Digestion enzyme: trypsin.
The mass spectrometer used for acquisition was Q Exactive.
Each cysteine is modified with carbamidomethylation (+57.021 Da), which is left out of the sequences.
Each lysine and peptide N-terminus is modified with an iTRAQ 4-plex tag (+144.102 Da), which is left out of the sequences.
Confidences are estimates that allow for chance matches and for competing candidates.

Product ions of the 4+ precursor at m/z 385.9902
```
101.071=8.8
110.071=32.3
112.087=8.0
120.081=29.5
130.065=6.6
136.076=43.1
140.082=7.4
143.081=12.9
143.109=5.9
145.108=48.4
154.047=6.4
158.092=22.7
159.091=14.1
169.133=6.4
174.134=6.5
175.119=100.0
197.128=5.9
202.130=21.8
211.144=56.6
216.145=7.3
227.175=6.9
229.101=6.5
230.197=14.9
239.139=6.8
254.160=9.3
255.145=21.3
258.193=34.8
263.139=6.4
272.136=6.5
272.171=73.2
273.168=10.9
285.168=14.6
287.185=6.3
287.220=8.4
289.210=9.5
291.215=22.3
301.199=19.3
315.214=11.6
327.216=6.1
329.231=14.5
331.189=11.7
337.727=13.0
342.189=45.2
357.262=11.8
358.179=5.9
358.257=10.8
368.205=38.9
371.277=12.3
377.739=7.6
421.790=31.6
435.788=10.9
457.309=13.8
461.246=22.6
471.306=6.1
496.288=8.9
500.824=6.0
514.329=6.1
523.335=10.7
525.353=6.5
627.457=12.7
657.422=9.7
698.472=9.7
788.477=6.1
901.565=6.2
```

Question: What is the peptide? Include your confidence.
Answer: ILFRPVASQLPR
Match confidence: 0.99
Lower-ranked matches: none

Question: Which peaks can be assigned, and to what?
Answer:
mz,ion
101.071,Imm-Q
112.087,Imm-R-NH3
120.081,Imm-F
145.108,intact tag
158.092,y1-NH3
175.119,y1
230.197,a1
254.160,y2-H2O
255.145,y2-NH3
258.193,b1
272.171,y2
337.727,b4^2
371.277,b2
377.739,b5-NH3^2
435.788,b6^2
471.306,b7^2
496.288,y4-NH3
657.422,b4-NH3

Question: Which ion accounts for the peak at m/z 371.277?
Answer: Ion b2 is the peak at m/z 371.277: the first 2 residues (IL), charge 1+.

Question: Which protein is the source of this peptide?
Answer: Prohibitin 1 (Phb1, P67778), residues 94 to 105.

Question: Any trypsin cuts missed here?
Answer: None were missed.

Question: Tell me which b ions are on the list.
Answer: b1, b2, b4, b6 and b7.